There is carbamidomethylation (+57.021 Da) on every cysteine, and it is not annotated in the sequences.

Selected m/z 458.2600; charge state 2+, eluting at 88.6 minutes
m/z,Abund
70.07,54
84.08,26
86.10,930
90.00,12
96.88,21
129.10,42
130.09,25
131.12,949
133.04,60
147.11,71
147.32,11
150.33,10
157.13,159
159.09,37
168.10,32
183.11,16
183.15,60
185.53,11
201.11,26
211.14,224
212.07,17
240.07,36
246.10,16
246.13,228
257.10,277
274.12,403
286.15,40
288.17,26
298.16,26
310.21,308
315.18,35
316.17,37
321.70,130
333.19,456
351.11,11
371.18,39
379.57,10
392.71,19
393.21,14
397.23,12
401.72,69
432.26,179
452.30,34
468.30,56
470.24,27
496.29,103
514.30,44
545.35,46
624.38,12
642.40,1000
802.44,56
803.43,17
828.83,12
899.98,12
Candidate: LCPLVWK
Reliability: 99%
Modifications: only the fixed ones
Molecular formula: C44H70N10O9S
Theoretical neutral mass: 914.5048 Da
Share of listed intensity explained: 70%
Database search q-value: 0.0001
From protein: m7GpppN-mRNA hydrolase (DCP2, P53550)
Location: 78-84
Measured neutral mass: 914.505 Da
Order not fixed by the main ion series: none
Peak labels: 642.40 is y5, 86.10 is imm L/I, 333.19 is y2, 274.12 is b2, 310.21 is internal PLV, 246.13 is a2, 211.14 is internal PL, 432.26 is y3, 321.70 is y5^2+, 496.29 is internal PLVW, 147.11 is y1, 401.72 is y6^2+, 133.04 is imm C(cam), 183.15 is internal PL-CO, 70.07 is imm P, 545.35 is y4, 129.10 is y1-H2O, 286.15 is internal VW, 371.18 is b3, 316.17 is y2-NH3, 159.09 is imm W, 315.18 is y2-H2O, 470.24 is internal CPLV, 84.08 is imm K-NH3, 130.09 is y1-NH3

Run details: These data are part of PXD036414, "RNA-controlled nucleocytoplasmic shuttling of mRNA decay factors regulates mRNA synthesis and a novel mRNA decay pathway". Species sampled: Saccharomyces cerevisiae. Conditions of this sample: treatment: anti-FLAG pull-down (bait Xrn1-FLAG); extract: SDS-PAGE in-gel tryptic digest. The peptides result from digestion with trypsin. Instrument and fragmentation method: Q Exactive, HCD.